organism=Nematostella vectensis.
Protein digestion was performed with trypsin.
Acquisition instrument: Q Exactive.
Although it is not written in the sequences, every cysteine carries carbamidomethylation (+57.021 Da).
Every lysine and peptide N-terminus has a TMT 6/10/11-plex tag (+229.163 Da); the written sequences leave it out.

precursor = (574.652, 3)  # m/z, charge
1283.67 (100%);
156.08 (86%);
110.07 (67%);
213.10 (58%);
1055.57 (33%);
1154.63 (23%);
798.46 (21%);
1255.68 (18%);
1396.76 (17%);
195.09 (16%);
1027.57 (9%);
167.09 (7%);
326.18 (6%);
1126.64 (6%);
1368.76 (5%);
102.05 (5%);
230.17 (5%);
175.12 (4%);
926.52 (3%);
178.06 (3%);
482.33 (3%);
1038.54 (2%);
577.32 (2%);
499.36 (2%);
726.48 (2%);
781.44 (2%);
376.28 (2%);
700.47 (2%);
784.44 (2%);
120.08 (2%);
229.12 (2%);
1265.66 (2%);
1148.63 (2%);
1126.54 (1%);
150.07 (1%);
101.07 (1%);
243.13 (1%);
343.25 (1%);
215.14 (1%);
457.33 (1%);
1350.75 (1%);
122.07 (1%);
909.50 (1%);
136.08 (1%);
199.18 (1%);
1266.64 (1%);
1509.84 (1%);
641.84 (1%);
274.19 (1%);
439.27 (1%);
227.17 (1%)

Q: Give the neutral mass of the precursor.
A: 1720.934 Da, calculated as (m/z − 1.00728) × 3.

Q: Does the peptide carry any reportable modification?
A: No modification to report.

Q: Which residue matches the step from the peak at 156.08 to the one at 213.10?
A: The distance between the peaks is 57.02, which fits the residue mass of glycine (G), 57.02.

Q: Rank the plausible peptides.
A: LRPSDQEVEIIGH
Est. probability: 99%

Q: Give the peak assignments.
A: 1283.67 is b9, 156.08 is y1, 110.07 is immonium H, 213.10 is y2, 1055.57 is b7, 1154.63 is b8, 798.46 is b5, 1255.68 is a9, 1396.76 is b10, 195.09 is y2-H2O, 1027.57 is a7, 326.18 is y3, 1126.64 is a8, 1368.76 is a10, 102.05 is immonium E, 230.17 is tag ion, 926.52 is b6, 482.33 is b2-NH3, 1038.54 is b7-NH3, 499.36 is b2, 781.44 is b5-NH3, 229.12 is int EV, 1265.66 is b9-H2O, 1126.54 is y10, 101.07 is immonium Q, 243.13 is int EI, 343.25 is b1, 215.14 is int EI-CO, 909.50 is b6-NH3, 199.18 is int II-CO, 1266.64 is b9-NH3, 1509.84 is b11, 439.27 is y4, 227.17 is int II

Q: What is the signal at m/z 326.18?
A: The signal at m/z 326.18 is annotated y3: the last 3 residues (IGH), charge 1+.

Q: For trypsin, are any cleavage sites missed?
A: Zero.

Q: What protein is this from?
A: Sarcosine dehydrogenase, mitochondrial (NEMVEDRAFT_v1g174872, A7SVT6), residues 111 to 123.

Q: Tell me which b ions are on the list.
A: b1, b2, b5, b6, b7, b8, b9, b10 and b11.